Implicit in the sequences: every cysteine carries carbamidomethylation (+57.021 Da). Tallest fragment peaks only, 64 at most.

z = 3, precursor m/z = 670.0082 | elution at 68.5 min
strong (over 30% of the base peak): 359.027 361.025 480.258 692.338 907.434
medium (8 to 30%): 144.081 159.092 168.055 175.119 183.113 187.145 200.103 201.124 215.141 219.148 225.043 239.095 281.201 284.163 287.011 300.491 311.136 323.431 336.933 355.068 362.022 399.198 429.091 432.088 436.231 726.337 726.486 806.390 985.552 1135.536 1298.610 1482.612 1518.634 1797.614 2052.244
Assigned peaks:
692.338 → y6
480.258 → y4
907.434 → y8
806.390 → y7
1135.536 → y10
1298.610 → y11
175.119 → y1
399.198 → b5
311.136 → b4-NH3
Putative IDs:
1. GAQAAIVVYDITNPDTFGR	90%
Chemical formula: C89H138N24O29
Backbone bonds with an ion: 8 of 18
Organism: Elysia crispata
Order taken from the database: G1-A5, I6-V8, D10-I11, P14-D15, T16-G18

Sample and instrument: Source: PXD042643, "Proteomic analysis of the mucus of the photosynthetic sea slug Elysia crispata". Organism: Elysia crispata. The study characterises the protein composition of mucus secreted by the photosynthetic sea slug Elysia crispata. Mucus was collected from laboratory-reared adults as three pooled samples (seven animals each) to assess sampling reproducibility and annotate mucus protein functions. Sample details: material: mucus; time: adult. Protease for the digest: trypsin. Fragmentation was carried out by HCD, with Q Exactive as the instrument.